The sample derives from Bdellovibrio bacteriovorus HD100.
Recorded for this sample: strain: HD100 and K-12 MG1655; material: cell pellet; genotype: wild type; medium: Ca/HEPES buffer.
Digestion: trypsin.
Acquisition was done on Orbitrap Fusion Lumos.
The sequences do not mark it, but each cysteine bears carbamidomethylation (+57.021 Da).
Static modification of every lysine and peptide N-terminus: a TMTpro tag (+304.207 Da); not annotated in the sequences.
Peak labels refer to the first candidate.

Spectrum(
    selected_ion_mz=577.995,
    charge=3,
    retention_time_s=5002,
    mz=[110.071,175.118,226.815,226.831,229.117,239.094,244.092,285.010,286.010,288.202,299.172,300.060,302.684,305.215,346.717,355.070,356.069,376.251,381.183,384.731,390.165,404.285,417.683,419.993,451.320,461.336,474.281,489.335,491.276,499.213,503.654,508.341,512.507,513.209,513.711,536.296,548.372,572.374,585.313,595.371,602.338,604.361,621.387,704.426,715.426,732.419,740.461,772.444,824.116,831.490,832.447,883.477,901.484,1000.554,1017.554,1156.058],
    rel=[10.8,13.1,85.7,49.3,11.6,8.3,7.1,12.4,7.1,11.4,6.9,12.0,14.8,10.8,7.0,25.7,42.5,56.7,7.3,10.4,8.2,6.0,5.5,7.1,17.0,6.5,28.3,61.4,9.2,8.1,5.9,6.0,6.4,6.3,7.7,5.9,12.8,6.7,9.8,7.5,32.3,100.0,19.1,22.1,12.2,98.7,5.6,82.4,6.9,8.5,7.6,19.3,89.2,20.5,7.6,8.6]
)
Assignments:
175.118  y1
288.202  y2
474.281  y3
602.338  y4
715.426  y5
772.444  y6
901.484  y7
1000.554  y8
376.251  b1
489.335  b2
604.361  b3
732.419  b4
831.490  b5
1017.554  b7
585.313  y4-NH3
883.477  y7-H2O
461.336  a2
704.426  a4
229.117  int LD
244.092  int DQ
299.172  int GLQ
305.215  intact tag
Assignment: ALDQVEGLQWIR
Confidence: high
Other possibilities: -
PTMs: only the fixed ones
Formula: C72[13C]7H127N19[15N]2O22
Theoretical neutral mass: 1730.9640 Da
Explained intensity: 61%
Backbone bonds with an ion: 11 of 11
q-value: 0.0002
From protein: Ribosomal protein uS12 methylthiotransferase RimO (rimO, Q6MGT1)
Location: 233-244
Measured neutral mass: 1730.963 Da
Stretches of unproven order: none